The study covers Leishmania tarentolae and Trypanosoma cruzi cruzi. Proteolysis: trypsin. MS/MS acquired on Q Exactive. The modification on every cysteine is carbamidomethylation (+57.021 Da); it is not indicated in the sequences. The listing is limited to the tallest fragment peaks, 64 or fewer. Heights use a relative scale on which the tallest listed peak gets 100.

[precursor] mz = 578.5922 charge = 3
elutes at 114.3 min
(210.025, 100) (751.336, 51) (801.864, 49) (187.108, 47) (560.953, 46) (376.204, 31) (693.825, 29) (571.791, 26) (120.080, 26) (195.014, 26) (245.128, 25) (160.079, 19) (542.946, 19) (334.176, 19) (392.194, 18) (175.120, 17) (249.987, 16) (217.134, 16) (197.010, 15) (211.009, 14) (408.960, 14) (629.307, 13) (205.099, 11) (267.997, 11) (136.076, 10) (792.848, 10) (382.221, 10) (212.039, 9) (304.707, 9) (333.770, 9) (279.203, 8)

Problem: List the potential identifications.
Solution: MTDEDLYDYAWRR (99%)

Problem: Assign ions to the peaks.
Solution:
* 175.12 = y1
* 376.20 = y5^2+
* 571.79 = y8^2+
* 629.31 = y9^2+
* 693.83 = y10^2+
* 751.34 = y11^2+
* 801.86 = y12^2+
* 205.10 = a2
* 136.08 = imm. Y

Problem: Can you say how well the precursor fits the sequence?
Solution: Expected m/z 578.5911; deviation +1.9 ppm.